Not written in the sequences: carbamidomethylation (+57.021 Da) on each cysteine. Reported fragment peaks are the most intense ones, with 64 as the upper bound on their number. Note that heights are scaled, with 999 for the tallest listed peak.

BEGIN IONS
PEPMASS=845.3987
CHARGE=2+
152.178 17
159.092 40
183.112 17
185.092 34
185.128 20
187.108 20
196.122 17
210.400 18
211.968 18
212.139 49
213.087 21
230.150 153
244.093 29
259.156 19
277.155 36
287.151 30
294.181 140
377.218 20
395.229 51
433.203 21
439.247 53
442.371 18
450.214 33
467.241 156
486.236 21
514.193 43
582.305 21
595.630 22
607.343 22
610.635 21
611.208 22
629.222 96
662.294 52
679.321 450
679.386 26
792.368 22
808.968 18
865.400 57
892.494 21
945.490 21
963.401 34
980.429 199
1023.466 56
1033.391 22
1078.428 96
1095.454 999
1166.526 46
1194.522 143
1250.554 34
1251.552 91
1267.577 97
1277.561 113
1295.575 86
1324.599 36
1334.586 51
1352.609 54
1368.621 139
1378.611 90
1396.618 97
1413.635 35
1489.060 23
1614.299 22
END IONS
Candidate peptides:
1) RFYPDWDDVTTKF: confident, 99%
Modifications: none
Molecular formula: C80H108N18O23
Precursor mass error: -0.4 ppm
Intensity explained: 81%
Cleavages seen: 8 of 12
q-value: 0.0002
Protein: Failed axon connections homolog (faxc-2, Q9NAG5)
Location: 289-301
Taxon: Caenorhabditis elegans
Termini: one end was not made by the enzyme
Residues the ladder does not order: R1-Y3, P4-D5, K12-F13
Marked peaks: imm. W = 159.092; int(PD-CO) = 185.092; int(TK-H2O) = 212.139; int(PD) = 213.087; int(TK) = 230.150; y(2)-NH3+ = 277.155; b(2)-NH3+ = 287.151; y(2)+ = 294.181; y(3)-H2O+ = 377.218; y(3)+ = 395.229; b(6)++ = 433.203; a(3)+ = 439.247; b(3)-NH3+ = 450.214; b(3)+ = 467.241; int(PDWD) = 514.193; int(PDWDD) = 629.222; b(5)-NH3+ = 662.294; b(5)+ = 679.321; b(6)+ = 865.400; b(7)-NH3+ = 963.401; b(7)+ = 980.429; b(8)-NH3+ = 1078.428; b(8)+ = 1095.454; a(9)+ = 1166.526; b(9)+ = 1194.522; a(10)+ = 1267.577; b(10)-H2O+ = 1277.561; b(10)+ = 1295.575; y(11)-H2O+ = 1368.621; b(11)-H2O+ = 1378.611; b(11)+ = 1396.618

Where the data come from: The material is from Caenorhabditis elegans. The sample: strain: syp-4::ha(ie29); gfp::cosa-1(meIs8); genotype: HA-tagged SYP-4, GFP-tagged COSA-1; material: meiotic nuclei from germline; time: young adult (48 hours after L1); medium: peptone-enriched nematode growth medium with E. coli OP50; treatment: bait: anti-HA antibody (SYP-4::HA); extract: anti-HA immunoprecipitation, in-gel digestion. Proteins were cut into peptides with chymotrypsin.